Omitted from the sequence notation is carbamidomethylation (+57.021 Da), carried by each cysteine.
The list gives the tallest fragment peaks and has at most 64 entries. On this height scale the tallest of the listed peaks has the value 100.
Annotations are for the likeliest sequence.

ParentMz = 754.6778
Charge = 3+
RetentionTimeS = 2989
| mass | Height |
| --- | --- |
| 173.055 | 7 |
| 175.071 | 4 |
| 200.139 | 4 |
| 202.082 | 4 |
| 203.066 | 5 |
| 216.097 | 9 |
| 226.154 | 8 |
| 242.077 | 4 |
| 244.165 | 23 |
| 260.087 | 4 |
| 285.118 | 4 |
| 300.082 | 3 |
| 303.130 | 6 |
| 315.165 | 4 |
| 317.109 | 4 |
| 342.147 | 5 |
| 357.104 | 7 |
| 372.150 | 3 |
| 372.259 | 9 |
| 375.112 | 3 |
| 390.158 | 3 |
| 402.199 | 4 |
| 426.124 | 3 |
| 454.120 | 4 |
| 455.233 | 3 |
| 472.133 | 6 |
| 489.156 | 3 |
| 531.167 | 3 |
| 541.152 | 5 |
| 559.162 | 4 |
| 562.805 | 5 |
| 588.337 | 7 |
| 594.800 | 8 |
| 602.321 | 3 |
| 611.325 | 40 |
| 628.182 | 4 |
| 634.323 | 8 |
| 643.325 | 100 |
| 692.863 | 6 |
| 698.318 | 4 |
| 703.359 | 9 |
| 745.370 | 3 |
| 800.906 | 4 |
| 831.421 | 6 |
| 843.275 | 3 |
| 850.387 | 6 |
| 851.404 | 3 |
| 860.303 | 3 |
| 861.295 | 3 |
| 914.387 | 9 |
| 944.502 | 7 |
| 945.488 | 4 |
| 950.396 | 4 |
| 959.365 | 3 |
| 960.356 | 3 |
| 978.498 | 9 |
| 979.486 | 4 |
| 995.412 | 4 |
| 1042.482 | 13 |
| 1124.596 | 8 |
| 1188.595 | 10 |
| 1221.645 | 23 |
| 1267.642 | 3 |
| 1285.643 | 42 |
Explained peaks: b2 (173.055), int. SS (175.071), int. NS (202.082), int. DS (203.066), int. SQ (216.097), y2-H2O (226.154), b3-H2O (242.077), y2 (244.165), b3 (260.087), int. SSQ-H2O (285.118), int. SSQ (303.130), int. SQV (315.165), int. SDN (317.109), int. PPM[Oxidation] (342.147), b4-H2O (357.104), y3 (372.259), b4 (375.112), int. SSSQ (390.158), int. SSQV (402.199), int. PPM[Oxidation]L (455.233), b5-NH3 (472.133), b5 (489.156), b6-NH3 (559.162), y5 (588.337), y10^2 (594.800), y11-CH4SO^2 (611.325), y11-H2O^2 (634.323), y11^2 (643.325), y12^2 (692.863), int. PPM[Oxidation]LQD (698.318), y6 (703.359), y7 (831.421), b9-H2O (860.303), y8 (944.502), b10-H2O (959.365), b10-NH3 (960.356), y10-CH4SO (1124.596), y10 (1188.595), y11-CH4SO (1221.645), y11-H2O (1267.642), y11 (1285.643)
Leading candidate: GDSDNSSSQVPPM[Oxidation]LQDTDKPK (99%)
Mods: oxidation on M13
Theoretical neutral mass: 2261.0118 Da
Mass error: -0.1 ppm
Intensity explained: 80%
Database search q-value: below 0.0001
Source protein: Protein LYRIC (Mtdh, Q80WJ7)
Residues: 524-544
Precursor neutral mass: 2261.012 Da
Order taken from the database: G1-D2, S6-Q9, P12-M13, T17-D18, P20-K21

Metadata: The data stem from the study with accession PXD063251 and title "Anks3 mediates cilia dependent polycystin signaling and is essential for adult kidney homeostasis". The sample was prepared from Mus musculus. Experimental condition: strain: Pkd1 flox/flox; Pax8rtTA; TetOCre; material: primary kidney cell culture; extract: anti-Anks3 immunoprecipitate, 75 kDa gel band. Protease: trypsin. The instrument was Q Exactive Plus.